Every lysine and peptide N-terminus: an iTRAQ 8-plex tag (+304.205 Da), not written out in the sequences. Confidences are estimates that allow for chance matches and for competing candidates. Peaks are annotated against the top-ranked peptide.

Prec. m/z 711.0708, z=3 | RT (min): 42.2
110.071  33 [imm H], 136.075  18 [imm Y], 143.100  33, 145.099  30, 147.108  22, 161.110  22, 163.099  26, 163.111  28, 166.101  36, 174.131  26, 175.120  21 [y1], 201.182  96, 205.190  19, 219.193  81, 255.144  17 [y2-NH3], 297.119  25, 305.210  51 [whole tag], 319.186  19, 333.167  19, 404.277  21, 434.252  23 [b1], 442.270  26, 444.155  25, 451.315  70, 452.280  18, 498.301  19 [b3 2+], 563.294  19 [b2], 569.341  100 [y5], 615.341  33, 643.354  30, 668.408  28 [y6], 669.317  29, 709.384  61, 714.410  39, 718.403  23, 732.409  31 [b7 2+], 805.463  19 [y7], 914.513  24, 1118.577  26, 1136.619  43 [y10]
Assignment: EEKPAYHVPLSPR
P(correct): 0.99
Mods: only the fixed ones
Bonds covered: 7 of 12
Protein's organism: Bos taurus
Measured neutral mass: 2130.191 Da

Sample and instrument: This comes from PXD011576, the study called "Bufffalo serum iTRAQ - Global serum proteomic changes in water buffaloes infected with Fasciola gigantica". Sample organism: Bos taurus. The study examines how infection with the liver fluke Fasciola gigantica changes the serum proteome of water buffaloes, in search of diagnostic biomarkers. Infected and mock-infected buffaloes were sampled at 3, 42 and 70 days post-infection, and pooled serum samples were compared by iTRAQ 8-plex labelling. Selected proteins were then validated by PRM. The sample: material: serum; extract: abundant protein depletion (ProteoMiner), tryptic peptides. Digested with trypsin. Instrument: LTQ Orbitrap (fragmentation by HCD).